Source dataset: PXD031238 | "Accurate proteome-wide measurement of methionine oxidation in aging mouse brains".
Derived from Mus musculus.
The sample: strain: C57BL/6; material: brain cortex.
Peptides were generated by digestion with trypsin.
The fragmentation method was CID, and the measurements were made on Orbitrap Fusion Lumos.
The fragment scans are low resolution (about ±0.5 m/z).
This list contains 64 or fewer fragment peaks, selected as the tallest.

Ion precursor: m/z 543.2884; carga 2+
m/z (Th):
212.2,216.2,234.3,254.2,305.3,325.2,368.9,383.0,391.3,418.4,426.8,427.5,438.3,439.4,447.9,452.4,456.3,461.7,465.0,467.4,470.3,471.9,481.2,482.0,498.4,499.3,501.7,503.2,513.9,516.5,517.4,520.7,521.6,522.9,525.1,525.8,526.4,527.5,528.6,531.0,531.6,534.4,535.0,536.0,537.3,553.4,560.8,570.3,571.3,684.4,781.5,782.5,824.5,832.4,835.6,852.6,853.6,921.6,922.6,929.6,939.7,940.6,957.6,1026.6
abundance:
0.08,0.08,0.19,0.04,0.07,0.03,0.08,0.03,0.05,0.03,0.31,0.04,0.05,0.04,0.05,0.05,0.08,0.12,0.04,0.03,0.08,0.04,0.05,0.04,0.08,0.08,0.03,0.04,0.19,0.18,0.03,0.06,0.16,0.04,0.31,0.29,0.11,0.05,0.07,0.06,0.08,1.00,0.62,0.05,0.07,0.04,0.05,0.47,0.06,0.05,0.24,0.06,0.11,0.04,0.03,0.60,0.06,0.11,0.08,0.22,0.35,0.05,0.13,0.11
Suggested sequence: RPTTNPNASK 99%
PTMs: none
Molecular formula: C44H76N16O16
Precursor mass error: -0.3 ppm
Intensity explained: 53%
Backbone bonds with an ion: 7 of 9
Protein match: Cysteine and glycine-rich protein 1 (Csrp1, P97315)
Species: Mus musculus
Precursor neutral mass: 1084.562 Da
Specificity: one end was not made by the enzyme
Residues whose order the peaks leave open: P6-N7
Fragment annotation: 534.4 prec-H2O++; 852.6 b8; 570.3 b5; 939.7 b9; 426.8 b8++; 781.5 b7; 929.6 y9; 234.3 y2; 516.5 y5; 921.6 b9-H2O; 498.4 y5-H2O; 456.3 b4; 216.2 y2-H2O; 305.3 y3; 853.6 b8 iso1; 571.3 b5 iso1; 782.5 b7 iso1; 940.6 b9 iso1; 254.2 b2; 553.4 b5-NH3; 835.6 b8-NH3; 517.4 y5 iso1